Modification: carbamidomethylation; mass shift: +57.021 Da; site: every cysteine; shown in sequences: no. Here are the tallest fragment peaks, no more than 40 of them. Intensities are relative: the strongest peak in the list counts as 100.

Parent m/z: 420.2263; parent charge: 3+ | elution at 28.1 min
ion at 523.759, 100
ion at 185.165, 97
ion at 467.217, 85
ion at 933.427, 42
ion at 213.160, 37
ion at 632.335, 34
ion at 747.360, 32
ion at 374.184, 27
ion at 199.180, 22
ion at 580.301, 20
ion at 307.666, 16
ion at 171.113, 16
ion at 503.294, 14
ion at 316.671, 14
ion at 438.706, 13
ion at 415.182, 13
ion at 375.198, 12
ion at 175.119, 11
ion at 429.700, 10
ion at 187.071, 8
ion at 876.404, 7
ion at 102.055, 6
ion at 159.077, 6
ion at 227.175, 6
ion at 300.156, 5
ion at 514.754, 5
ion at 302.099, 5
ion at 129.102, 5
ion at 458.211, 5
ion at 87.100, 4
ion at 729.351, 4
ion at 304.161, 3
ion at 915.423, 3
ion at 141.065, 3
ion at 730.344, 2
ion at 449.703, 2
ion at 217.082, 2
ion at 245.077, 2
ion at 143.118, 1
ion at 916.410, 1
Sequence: VLIGEN(+0.98)EKAER (0.99)
Formula: C53H91N15O20
Mass error: +0.5 ppm
Share of listed intensity explained: 98%
Bond coverage: 10 of 10
Protein match: Double-stranded RNA-specific adenosine deaminase (ADAR, P55265)
Protein's organism: Homo sapiens
Order taken from the database: none
Fragment matches:
ion at 523.759, 100 y9²⁺
ion at 185.165, 97 a2
ion at 467.217, 85 y8²⁺
ion at 933.427, 42 y8
ion at 213.160, 37 b2
ion at 632.335, 34 y5
ion at 747.360, 32 y6
ion at 374.184, 27 y6²⁺
ion at 199.180, 22 internal LI-CO
ion at 580.301, 20 y10²⁺
ion at 307.666, 16 y5-H2O²⁺
ion at 171.113, 16 internal IG
ion at 503.294, 14 y4
ion at 316.671, 14 y5²⁺
ion at 438.706, 13 y7²⁺
ion at 415.182, 13 internal IGEN(+0.98)
ion at 375.198, 12 y3
ion at 175.119, 11 y1
ion at 429.700, 10 y7-H2O²⁺
ion at 187.071, 8 internal GE
ion at 876.404, 7 y7
ion at 102.055, 6 E immonium
ion at 159.077, 6 internal GE-CO
ion at 227.175, 6 internal LI
ion at 300.156, 5 internal IGE
ion at 514.754, 5 y9-H2O²⁺
ion at 302.099, 5 internal GEN(+0.98)
ion at 129.102, 5 none
ion at 458.211, 5 y8-H2O²⁺
ion at 87.100, 4 none
ion at 729.351, 4 y6-H2O
ion at 304.161, 3 y2
ion at 915.423, 3 y8-H2O
ion at 141.065, 3 none
ion at 730.344, 2 none
ion at 449.703, 2 none
ion at 217.082, 2 internal EN(+0.98)-CO
ion at 245.077, 2 internal EN(+0.98)
ion at 143.118, 1 internal IG-CO
ion at 916.410, 1 none

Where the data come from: organism=Homo sapiens. Conditions of this sample: strain: HEK-293T; material: cells. Protease for the digest: trypsin. Run on Q Exactive, fragmented with HCD.